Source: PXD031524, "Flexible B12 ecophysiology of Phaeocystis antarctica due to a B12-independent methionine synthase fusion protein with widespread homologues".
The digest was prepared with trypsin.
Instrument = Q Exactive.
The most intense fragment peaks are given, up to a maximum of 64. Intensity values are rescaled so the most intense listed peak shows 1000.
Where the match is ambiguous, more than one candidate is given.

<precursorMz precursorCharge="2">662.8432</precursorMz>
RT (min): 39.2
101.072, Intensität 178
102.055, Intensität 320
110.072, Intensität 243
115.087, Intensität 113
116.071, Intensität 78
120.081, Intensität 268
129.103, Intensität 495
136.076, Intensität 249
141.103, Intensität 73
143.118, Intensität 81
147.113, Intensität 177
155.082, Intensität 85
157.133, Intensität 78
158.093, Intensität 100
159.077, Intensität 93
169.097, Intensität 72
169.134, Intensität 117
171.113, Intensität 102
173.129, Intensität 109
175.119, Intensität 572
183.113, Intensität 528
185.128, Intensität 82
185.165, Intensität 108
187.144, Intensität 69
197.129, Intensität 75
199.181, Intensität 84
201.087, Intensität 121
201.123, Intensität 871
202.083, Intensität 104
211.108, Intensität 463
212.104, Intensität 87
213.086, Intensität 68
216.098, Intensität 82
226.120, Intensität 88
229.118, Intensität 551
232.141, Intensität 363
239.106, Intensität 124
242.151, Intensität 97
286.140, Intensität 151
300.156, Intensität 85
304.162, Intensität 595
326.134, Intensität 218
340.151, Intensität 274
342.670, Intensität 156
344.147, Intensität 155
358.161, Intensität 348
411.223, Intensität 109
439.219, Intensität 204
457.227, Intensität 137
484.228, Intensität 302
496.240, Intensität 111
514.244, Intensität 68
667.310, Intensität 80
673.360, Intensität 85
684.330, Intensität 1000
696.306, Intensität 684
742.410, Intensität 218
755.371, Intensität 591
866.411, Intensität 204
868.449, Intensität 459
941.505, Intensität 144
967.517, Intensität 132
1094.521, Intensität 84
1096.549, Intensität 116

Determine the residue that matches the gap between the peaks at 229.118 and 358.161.
The distance between the peaks is 129.043, which fits the residue mass of glutamate (E), 129.043.

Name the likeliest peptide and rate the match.
EVEVLAPPADER
ID confidence: 99%

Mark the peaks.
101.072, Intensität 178 ?
102.055, Intensität 320 a1
110.072, Intensität 243 ?
115.087, Intensität 113 ?
116.071, Intensität 78 ?
120.081, Intensität 268 ?
129.103, Intensität 495 ?
136.076, Intensität 249 ?
141.103, Intensität 73 internal-AP-CO
143.118, Intensität 81 ?
147.113, Intensität 177 ?
155.082, Intensität 85 ?
157.133, Intensität 78 internal-LA-CO
158.093, Intensität 100 y1-NH3
159.077, Intensität 93 ?
169.097, Intensität 72 internal-AP
169.134, Intensität 117 ?
171.113, Intensität 102 ?
173.129, Intensität 109 ?
175.119, Intensität 572 y1
183.113, Intensität 528 ?
185.128, Intensität 82 internal-LA
185.165, Intensität 108 ?
187.144, Intensität 69 ?
197.129, Intensität 75 ?
199.181, Intensität 84 ?
201.087, Intensität 121 ?
201.123, Intensität 871 a2
202.083, Intensität 104 ?
211.108, Intensität 463 b2-H2O
212.104, Intensität 87 ?
213.086, Intensität 68 ?
216.098, Intensität 82 ?
226.120, Intensität 88 ?
229.118, Intensität 551 b2
232.141, Intensität 363 ?
239.106, Intensität 124 ?
242.151, Intensität 97 ?
286.140, Intensität 151 ?
300.156, Intensität 85 ?
304.162, Intensität 595 y2
326.134, Intensität 218 ?
340.151, Intensität 274 b3-H2O
342.670, Intensität 156 y6²⁺
344.147, Intensität 155 ?
358.161, Intensität 348 b3
411.223, Intensität 109 ?
439.219, Intensität 204 b4-H2O
457.227, Intensität 137 b4
484.228, Intensität 302 ?
496.240, Intensität 111 ?
514.244, Intensität 68 ?
667.310, Intensität 80 y6-NH3
673.360, Intensität 85 ?
684.330, Intensität 1000 y6
696.306, Intensität 684 ?
742.410, Intensität 218 ?
755.371, Intensität 591 y7
866.411, Intensität 204 ?
868.449, Intensität 459 y8
941.505, Intensität 144 ?
967.517, Intensität 132 y9
1094.521, Intensität 84 ?
1096.549, Intensität 116 ?

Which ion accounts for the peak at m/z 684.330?
Peak at m/z 684.330, assigned y6: the last 6 residues (PPADER), charge 1+.